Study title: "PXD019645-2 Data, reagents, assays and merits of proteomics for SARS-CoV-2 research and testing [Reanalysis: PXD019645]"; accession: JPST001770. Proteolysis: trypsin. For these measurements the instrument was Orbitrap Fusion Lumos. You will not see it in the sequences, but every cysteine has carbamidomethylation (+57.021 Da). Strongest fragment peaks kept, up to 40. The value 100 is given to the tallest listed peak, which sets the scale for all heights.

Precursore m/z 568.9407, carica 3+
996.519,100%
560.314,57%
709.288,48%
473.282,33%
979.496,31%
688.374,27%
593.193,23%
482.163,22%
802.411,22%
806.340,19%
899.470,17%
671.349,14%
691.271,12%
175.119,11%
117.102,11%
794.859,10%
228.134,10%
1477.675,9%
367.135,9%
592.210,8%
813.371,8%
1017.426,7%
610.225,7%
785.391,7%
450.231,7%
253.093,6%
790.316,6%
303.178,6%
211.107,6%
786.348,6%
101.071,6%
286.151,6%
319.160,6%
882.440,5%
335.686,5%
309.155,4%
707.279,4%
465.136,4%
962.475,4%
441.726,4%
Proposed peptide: VQDNHDPPNQSGLQR (confidence 99%)
Monoisotopic mass: 1703.7976 Da
Precursor error: +1.6 ppm
Bonds covered: 9 of 14
Neutral mass: 1703.800 Da
Ions assigned:
  101.071 Imm-Q
  175.119 y1
  211.107 b2-17
  228.134 b2
  253.093 internal HD
  286.151 y2-17
  303.178 y2
  309.155 internal PPN
  335.686 y6-18^2
  367.135 internal DNH
  441.726 y8-17^2
  473.282 y4
  482.163 internal DNHD
  560.314 y5
  671.349 y6-17
  688.374 y6
  691.271 b6-18
  709.288 b6
  785.391 y7-17
  794.859 y14-17^2
  802.411 y7
  806.340 b7
  882.440 y8-17
  899.470 y8
  979.496 y9-17
  996.519 y9
  1017.426 b9
  1477.675 y13